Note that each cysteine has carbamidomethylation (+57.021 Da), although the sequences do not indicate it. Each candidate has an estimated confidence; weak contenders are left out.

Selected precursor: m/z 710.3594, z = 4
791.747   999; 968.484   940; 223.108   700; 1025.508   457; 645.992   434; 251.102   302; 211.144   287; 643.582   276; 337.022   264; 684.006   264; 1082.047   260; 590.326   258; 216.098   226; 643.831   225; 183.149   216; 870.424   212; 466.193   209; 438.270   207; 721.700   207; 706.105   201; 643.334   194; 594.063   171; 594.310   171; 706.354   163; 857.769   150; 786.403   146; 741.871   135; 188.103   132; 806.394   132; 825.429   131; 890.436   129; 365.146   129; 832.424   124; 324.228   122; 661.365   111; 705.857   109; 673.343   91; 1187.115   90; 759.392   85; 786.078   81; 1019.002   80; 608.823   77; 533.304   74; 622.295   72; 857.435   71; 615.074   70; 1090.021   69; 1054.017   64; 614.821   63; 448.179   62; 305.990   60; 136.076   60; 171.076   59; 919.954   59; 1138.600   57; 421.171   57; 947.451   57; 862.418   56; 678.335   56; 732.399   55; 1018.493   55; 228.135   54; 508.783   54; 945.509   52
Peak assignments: [(508.78, "y11(2+)"), (608.82, "y13(2+)"), (673.34, "y14(2+)"), (741.87, "y15(2+)"), (806.39, "y16(2+)"), (870.42, "y17(2+)"), (919.95, "y18(2+)"), (968.48, "y19(2+)"), (645.99, "y19(3+)"), (1025.51, "y20(2+)"), (684.01, "y20(3+)"), (1082.05, "y21(2+)"), (721.70, "y21(3+)"), (759.39, "y22(3+)"), (1187.12, "y23(2+)"), (791.75, "y23(3+)"), (825.43, "y24(3+)"), (251.10, "b2"), (365.15, "b3"), (466.19, "b4"), (448.18, "b4-H2O"), (223.11, "a2"), (705.86, "parent-H2O(4+)"), (706.11, "parent-NH3(4+)"), (183.15, "int PL-CO"), (188.10, "int NT-CO"), (211.14, "int PL"), (216.10, "int NT"), (228.14, "int LN"), (324.23, "int PLL"), (438.27, "int PLLN"), (136.08, "imm Y"), (706.35, "parent-NH3(4+) 13C")]
Possible sequences: {"SYNTPLLNPVQEHEAEGAAAGGTSIRR": 0.99}
Calculated monoisotopic mass: 2837.4056 Da; Cleavages seen: 14 of 26; Protein's organism: Homo sapiens; Measured neutral mass: 2837.408 Da; Residues the ladder does not order: S1-Y2, A15-E16, G17-R27

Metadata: The sample originates from Homo sapiens. Digestion protease: trypsin. These are HCD spectra.